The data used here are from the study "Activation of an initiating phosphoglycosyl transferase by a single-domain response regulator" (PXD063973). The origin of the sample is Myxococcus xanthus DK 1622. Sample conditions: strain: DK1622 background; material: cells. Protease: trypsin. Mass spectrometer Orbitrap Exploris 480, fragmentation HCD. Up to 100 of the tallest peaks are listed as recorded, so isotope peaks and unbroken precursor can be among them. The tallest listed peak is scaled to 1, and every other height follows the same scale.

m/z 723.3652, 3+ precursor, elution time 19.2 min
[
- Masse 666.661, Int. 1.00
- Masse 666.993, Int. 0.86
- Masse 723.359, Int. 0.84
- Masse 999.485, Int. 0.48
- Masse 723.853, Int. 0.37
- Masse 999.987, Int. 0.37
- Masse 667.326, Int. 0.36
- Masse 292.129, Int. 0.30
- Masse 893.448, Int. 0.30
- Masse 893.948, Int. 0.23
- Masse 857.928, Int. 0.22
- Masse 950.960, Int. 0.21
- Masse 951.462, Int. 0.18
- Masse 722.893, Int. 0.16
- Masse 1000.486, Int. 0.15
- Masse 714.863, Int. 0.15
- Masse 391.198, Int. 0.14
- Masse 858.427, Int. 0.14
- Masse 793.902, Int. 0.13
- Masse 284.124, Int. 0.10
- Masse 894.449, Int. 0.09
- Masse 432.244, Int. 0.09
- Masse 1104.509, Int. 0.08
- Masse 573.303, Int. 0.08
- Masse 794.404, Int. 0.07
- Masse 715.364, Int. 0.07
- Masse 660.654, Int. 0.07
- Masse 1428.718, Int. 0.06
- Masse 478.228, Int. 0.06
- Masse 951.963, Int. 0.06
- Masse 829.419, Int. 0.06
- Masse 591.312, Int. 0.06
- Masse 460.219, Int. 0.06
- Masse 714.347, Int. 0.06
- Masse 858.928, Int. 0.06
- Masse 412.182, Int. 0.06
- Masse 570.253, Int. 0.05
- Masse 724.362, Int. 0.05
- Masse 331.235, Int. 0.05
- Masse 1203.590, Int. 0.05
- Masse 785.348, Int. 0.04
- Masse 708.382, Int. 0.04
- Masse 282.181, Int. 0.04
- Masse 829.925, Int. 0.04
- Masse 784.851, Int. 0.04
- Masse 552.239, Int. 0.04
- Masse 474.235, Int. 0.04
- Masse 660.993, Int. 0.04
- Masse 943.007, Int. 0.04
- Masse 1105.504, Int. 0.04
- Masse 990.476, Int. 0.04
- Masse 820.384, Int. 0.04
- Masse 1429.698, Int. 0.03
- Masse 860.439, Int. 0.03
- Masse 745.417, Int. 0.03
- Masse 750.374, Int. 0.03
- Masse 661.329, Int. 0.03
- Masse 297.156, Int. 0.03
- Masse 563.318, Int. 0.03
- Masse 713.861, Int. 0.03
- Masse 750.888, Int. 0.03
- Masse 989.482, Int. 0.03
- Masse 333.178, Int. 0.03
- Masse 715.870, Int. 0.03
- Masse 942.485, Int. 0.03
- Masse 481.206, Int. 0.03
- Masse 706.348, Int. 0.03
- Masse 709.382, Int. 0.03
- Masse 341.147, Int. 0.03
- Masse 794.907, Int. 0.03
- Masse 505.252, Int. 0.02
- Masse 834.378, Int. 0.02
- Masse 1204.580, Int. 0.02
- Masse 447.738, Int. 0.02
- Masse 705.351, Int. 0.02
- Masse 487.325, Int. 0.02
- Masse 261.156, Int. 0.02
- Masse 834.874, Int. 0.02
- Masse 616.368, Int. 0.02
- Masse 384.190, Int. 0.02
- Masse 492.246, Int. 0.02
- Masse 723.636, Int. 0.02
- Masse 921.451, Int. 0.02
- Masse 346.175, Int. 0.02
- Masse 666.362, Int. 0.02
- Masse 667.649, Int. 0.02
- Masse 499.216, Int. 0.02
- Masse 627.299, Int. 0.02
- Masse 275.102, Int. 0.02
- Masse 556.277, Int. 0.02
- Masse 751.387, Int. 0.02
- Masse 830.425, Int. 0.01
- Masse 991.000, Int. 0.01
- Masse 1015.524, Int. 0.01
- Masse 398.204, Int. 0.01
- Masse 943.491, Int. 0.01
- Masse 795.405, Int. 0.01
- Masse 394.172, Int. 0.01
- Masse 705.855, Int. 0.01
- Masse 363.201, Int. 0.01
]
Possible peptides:
1. AVPDAGASAPKVDEDEEGVLAK (prob. 99%)
Chemical formula: C92H150N24O36; Precursor mass error: +4.3 ppm; Intensity explained: 72%; Source protein: Tetratricopeptide repeat protein (MXAN_1423, Q1DCE3); Taxon: Myxococcus xanthus; Stretches of unproven order: A1-V2, S8-A9, P10-K11, G18-V19, L20-K22
Peak annotations: 284.124 is internal-PDA, 331.235 is y3, 341.147 is internal-PDAG, 412.182 is internal-PDAGA, 487.325 is y5, 499.216 is internal-PDAGAS, 616.368 is y6, 666.661 is y20^3+, 666.993 is y20^3+ M+1, 667.326 is y20^3+ M+2, 706.348 is y13-NH3^2+, 714.863 is y13^2+, 715.364 is y13^2+ M+1, 715.870 is y13^2+ M+2, 723.359 is p^3+, 745.417 is y7, 793.902 is y15^2+, 794.404 is y15^2+ M+1, 794.907 is y15^2+ M+2, 795.405 is y15^2+ M+3, 829.419 is y16^2+, 829.925 is y16^2+ M+1, 830.425 is y16^2+ M+2, 857.928 is y17^2+, 858.427 is y17^2+ M+1, 858.928 is y17^2+ M+2, 860.439 is y8, 893.448 is y18^2+, 893.948 is y18^2+ M+1, 894.449 is y18^2+ M+2, 950.960 is y19^2+, 951.462 is y19^2+ M+1, 951.963 is y19^2+ M+2, 989.482 is y9, 990.476 is y20-H2O^2+, 999.485 is y20^2+, 999.987 is y20^2+ M+1, 1000.486 is y20^2+ M+2, 1104.509 is y10, 1105.504 is y10 M+1, 1203.590 is y11, 1428.718 is y13